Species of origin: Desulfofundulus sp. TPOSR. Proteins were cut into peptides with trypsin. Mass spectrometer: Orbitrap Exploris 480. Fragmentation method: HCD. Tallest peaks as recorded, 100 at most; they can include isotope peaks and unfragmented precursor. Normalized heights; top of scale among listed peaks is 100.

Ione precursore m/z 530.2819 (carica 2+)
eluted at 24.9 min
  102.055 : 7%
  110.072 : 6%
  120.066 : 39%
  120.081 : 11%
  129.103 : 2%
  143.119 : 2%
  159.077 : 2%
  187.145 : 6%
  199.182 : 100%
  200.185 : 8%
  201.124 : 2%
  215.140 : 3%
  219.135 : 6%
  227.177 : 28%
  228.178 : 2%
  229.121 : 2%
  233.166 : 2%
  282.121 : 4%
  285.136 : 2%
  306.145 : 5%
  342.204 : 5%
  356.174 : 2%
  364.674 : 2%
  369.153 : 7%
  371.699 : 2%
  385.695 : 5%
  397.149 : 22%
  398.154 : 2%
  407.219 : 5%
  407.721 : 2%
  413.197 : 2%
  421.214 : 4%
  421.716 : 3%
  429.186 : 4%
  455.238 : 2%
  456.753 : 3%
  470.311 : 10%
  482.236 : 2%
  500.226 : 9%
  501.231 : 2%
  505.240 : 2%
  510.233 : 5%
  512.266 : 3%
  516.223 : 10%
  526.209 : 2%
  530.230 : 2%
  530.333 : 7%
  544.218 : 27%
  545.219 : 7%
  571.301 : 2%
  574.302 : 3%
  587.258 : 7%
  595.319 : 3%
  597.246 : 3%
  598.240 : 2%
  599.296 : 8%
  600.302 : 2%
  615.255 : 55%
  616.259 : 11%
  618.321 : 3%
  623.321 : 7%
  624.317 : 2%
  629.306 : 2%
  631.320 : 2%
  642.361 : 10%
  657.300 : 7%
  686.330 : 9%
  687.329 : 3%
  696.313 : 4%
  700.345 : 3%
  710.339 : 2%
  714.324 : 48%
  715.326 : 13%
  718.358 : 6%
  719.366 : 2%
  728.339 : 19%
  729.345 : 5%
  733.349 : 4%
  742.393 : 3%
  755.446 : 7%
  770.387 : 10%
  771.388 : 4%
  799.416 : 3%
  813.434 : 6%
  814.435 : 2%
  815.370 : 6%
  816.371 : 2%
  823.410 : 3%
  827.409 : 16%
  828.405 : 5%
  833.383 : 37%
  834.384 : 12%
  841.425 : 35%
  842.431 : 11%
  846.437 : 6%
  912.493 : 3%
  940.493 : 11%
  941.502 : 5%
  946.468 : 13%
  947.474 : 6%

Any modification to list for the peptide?
No modifications to list.

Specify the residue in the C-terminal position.
Threonine (T)

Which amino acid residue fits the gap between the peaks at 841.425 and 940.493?
The gap is 99.068, which matches valine (V), residue mass 99.068.

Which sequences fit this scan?
LLDSGHFAVT (almost certain, 99%)

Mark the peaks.
102.055 is y1-H2O | 110.072 is imm. H | 120.066 is y1 | 120.081 is imm. F | 199.182 is a2 | 200.185 is a2+i | 201.124 is y2-H2O | 219.135 is y2 | 227.177 is b2 | 228.178 is b2+i | 229.121 is int(LD) | 282.121 is int(SGH) | 285.136 is int(HF) | 342.204 is b3 | 356.174 is int(HFA) | 385.695 is b7²⁺ | 397.149 is int(DSGH) | 398.154 is int(DSGH)+i | 413.197 is int(GHFA) | 421.214 is b8²⁺ | 421.716 is b8²⁺+i | 574.302 is y5 | 595.319 is a6 | 623.321 is b6 | 631.320 is y6 | 700.345 is y7-H2O | 718.358 is y7 | 719.366 is y7+i | 742.393 is a7 | 770.387 is b7 | 771.388 is b7+i | 813.434 is a8 | 814.435 is a8+i | 815.370 is y8-H2O | 816.371 is y8-H2O+i | 823.410 is b8-H2O | 833.383 is y8 | 834.384 is y8+i | 841.425 is b8 | 842.431 is b8+i | 912.493 is a9 | 940.493 is b9 | 941.502 is b9+i | 946.468 is y9 | 947.474 is y9+i

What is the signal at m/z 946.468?
The peak at m/z 946.468 is y9: the last 9 residues (LDSGHFAVT), charge 1+.